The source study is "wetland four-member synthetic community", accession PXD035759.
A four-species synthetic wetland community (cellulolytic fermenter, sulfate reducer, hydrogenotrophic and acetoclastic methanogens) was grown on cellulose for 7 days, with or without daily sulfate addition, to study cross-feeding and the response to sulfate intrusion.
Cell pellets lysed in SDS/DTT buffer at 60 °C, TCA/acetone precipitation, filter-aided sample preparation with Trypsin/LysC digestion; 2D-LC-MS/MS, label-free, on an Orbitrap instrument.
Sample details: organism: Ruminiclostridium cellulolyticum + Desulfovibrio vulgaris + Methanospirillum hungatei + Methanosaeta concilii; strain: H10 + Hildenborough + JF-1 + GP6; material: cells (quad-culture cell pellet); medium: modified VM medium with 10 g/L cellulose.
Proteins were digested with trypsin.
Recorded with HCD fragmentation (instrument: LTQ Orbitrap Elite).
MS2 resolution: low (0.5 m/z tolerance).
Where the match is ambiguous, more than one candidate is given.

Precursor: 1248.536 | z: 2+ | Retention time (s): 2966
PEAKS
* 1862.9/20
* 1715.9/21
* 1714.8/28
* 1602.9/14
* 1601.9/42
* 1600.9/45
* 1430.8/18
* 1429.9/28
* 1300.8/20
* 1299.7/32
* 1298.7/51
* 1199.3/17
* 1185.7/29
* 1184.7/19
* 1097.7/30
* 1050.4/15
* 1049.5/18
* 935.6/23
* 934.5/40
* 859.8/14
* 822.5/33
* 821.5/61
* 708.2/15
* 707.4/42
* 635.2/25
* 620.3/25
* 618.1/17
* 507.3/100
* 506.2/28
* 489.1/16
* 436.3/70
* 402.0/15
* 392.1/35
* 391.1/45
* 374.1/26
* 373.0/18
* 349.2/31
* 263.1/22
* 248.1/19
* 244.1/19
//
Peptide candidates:
* NEM[+15.9949]DEFNGNMNSYLNSLASTTK [confident]
PTMs: oxidation on M3 | Calculated mass: 2495.0581 Da | Share of listed intensity explained: 83% | Bond coverage: 18 of 21 | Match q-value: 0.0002 | Taxon: Ruminiclostridium cellulolyticum | Measured neutral mass: 2495.057 Da
Labelled peaks: 244.1: b2, 248.1: y2, 349.2: y3, 373.0: b3-H2O, 374.1: b3-NH3, 391.1: b3, 436.3: y4, 489.1: b4-NH3, 506.2: b4, 507.3: y5, 618.1: b5-NH3, 620.3: y6, 635.2: b5, 707.4: y7, 708.2: y7 isotope, 821.5: y8, 822.5: y8 isotope, 934.5: y9, 935.6: y9 isotope, 1049.5: b9-H2O, 1097.7: y10, 1184.7: y11, 1298.7: y12, 1299.7: y12 isotope, 1429.9: y13, 1430.8: y13 isotope, 1600.9: y15, 1601.9: y15 isotope, 1714.8: y16, 1715.9: y16 isotope